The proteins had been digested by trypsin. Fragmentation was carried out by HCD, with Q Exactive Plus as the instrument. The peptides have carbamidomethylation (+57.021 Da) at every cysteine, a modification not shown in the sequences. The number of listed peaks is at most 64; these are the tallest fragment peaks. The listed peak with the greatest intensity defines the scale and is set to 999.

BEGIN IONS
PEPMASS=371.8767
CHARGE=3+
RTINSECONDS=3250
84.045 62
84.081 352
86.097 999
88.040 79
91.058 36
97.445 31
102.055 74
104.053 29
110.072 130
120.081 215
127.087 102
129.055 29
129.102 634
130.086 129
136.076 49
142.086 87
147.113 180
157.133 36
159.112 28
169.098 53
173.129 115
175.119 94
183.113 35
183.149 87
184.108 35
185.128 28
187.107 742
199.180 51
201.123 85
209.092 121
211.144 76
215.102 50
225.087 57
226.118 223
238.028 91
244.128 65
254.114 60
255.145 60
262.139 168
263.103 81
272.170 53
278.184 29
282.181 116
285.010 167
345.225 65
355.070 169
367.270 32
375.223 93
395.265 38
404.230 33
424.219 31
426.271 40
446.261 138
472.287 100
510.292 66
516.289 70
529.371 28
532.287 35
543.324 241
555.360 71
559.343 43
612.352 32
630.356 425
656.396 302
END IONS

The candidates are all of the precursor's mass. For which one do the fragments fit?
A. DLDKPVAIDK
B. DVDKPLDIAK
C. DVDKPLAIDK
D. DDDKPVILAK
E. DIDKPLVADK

C. Matched ions (b and y): 4 for A, 5 for B, 7 for C, 1 for D and 2 for E.

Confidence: 99%
Peak labels:
  84.08 immonium K-NH3
  86.10 immonium L/I
  88.04 a1
  129.10 y1-H2O
  130.09 y1-NH3
  147.11 y1
  187.11 a2
  215.10 b2
  244.13 y2-H2O
  262.14 y2
  282.18 int(PLA)
  375.22 y3
  395.27 int(PLAI)
  446.26 y4
  510.29 int(PLAID)
  559.34 y5
  656.40 y6